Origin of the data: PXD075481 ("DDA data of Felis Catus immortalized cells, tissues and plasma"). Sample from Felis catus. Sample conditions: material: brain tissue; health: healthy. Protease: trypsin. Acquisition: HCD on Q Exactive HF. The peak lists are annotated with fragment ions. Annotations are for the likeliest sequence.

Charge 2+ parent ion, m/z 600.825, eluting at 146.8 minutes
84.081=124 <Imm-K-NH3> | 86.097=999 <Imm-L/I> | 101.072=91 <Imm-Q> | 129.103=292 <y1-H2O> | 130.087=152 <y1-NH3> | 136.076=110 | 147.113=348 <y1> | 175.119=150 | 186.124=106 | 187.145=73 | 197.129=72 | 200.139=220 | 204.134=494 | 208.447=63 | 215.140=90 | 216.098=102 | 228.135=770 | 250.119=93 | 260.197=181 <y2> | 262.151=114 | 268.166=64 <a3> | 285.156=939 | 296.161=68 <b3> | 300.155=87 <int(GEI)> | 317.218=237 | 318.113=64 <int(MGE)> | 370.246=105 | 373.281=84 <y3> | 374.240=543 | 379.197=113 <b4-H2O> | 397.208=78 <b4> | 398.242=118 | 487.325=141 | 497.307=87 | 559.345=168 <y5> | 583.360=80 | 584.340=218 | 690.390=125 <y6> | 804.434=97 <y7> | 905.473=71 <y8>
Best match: (pyro)-QALTNMGEILK, probability 0.99
Modifications: cyclisation to pyroglutamate on the N-terminus; Formula: C52H89N13O17S; Theoretical neutral mass: 1199.6220 Da; Backbone bonds with an ion: 7 of 10; Source protein: 2-iminobutanoate/2-iminopropanoate deaminase (A0ABI7YKF6); Residues: 221-231; Observed mass: 1199.635 Da; Order taken from the database: Q1-L3, G7-E8